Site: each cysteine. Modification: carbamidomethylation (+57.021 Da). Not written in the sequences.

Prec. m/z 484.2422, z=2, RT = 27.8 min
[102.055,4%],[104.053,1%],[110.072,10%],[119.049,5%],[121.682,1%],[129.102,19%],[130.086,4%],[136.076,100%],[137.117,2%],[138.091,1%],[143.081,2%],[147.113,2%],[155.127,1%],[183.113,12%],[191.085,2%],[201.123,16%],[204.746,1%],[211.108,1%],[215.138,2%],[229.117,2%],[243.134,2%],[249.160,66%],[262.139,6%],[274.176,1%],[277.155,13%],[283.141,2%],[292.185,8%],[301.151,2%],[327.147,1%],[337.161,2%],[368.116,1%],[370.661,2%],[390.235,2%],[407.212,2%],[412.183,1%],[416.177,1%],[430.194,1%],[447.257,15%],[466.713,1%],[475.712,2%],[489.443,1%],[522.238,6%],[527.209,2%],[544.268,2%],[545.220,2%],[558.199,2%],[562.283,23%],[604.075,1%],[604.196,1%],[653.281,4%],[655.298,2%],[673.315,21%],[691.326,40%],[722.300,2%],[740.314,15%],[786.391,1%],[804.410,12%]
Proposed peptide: YLEN(deam)GKDK (very high, 99%)
Formula: C42H66N10O16 | Monoisotopic mass: 966.4658 Da | Backbone bonds with an ion: 7 of 7 | Organism: Homo sapiens | Observed mass: 966.470 Da
Fragment matches: 147.113 [y1], 262.139 [y2], 390.235 [y3], 447.257 [y4], 562.283 [y5], 691.326 [y6], 804.410 [y7], 277.155 [b2], 129.102 [y1-H2O], 130.086 [y1-NH3], 544.268 [y5-H2O], 673.315 [y6-H2O], 337.161 [y6-H2O++], 249.160 [a2], 215.138 [int LE-CO], 243.134 [int LE], 301.151 [int N(deam)GK], 416.177 [int N(deam)GKD], 430.194 [int EN(deam)GK], 102.055 [immonium E], 136.076 [immonium Y]

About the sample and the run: The sample was obtained from Homo sapiens. Sample details: material: formalin-fixed paraffin-embedded tumor tissue; clinical group: diffuse large B-cell lymphoma; mixed: patient tumor and super-SILAC cell line standard; extract: tryptic peptides, strong anion exchange fractionation. Proteins were subjected to digestion with trypsin. The peptide ions were fragmented by HCD.